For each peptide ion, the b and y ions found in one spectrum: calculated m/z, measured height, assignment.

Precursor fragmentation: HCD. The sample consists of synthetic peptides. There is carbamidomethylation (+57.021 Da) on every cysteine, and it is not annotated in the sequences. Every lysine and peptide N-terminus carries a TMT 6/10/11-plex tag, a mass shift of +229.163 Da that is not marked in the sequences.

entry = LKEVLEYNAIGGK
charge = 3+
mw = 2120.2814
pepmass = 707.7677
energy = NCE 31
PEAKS
  302.21 2.0 y(4)^2
  343.25 3.0 b(1)
  350.76 2.0 b(2)^2
  376.28 4.0 y(1)
  415.28 16.0 b(3)^2
  433.30 15.0 y(2)
  464.82 22.0 b(4)^2
  490.32 100.0 y(3)
  521.36 23.0 b(5)^2
  585.88 65.0 b(6)^2
  603.40 44.0 y(4)
  667.41 38.0 b(7)^2
  674.44 23.0 y(5)
  724.43 83.0 b(8)^2
  759.95 94.0 b(9)^2
  788.48 16.0 y(6)
  816.49 23.0 b(10)^2
  829.55 2.0 b(3)
  845.00 6.0 b(11)^2
  873.51 1.0 b(12)^2
  890.02 2.0 y(12)^2
  928.62 2.0 b(4)
  951.55 9.0 y(7)
  1041.71 3.0 b(5)
  1080.59 4.0 y(8)
  1170.75 5.0 b(6)
  1193.67 3.0 y(9)
  1333.81 2.0 b(7)
  1447.86 1.0 b(8)
  1518.89 1.0 b(9)

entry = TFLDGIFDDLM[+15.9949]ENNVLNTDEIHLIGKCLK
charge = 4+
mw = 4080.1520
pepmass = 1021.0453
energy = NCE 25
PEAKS
  331.22 1.0 b(1)
  376.28 5.0 y(1)
  489.36 1.0 y(2)
  503.83 1.0 y(4)^2
  532.34 8.0 y(5)^2
  557.01 3.0 y(10)^3
  588.88 7.0 y(6)^2
  591.37 3.0 b(3)
  629.04 2.0 y(12)^3
  645.42 4.0 y(7)^2
  649.39 2.0 y(3)
  667.05 5.0 y(13)^3
  704.75 12.0 y(14)^3
  706.40 9.0 b(4)
  713.95 11.0 y(8)^2
  737.77 3.0 y(15)^3
  763.42 5.0 b(5)
  770.49 5.0 y(9)^2
  775.78 5.0 y(16)^3
  813.80 6.0 y(17)^3
  835.02 4.0 y(10)^2
  856.81 8.0 y(18)^3
  876.50 28.0 b(6)
  892.53 12.0 y(11)^2
  905.82 14.0 y(19)^3
  943.05 19.0 y(12)^2
  943.52 15.0 y(20)^3
  981.86 6.0 y(21)^3
  1000.07 42.0 y(13)^2
  1023.57 9.0 b(7)
  1056.62 100.0 y(14)^2
  1069.23 4.0 y(23)^3
  1106.15 24.0 y(15)^2
  1138.60 7.0 b(8)
  1163.17 19.0 y(16)^2
  1220.19 18.0 y(17)^2
  1253.63 16.0 b(9)
  1284.71 19.0 y(18)^2
  1358.23 8.0 y(19)^2
  1366.71 15.0 b(10)
  1513.74 6.0 b(11)

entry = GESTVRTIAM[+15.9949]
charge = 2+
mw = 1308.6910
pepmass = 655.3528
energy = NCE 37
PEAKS
  166.05 51.1 y(1)
  237.09 28.7 y(2)
  287.19 11.7 b(1)
  416.23 51.1 b(2)
  430.25 54.2 b(6)^2
  480.77 36.2 b(7)^2
  503.27 18.1 b(3)
  537.31 48.9 b(8)^2
  572.83 76.6 b(9)^2
  604.31 100.0 b(4)
  703.38 87.3 b(5)
  859.48 6.4 b(6)
  894.47 7.4 y(8)
  960.53 17.0 b(7)
  1023.51 6.4 y(9)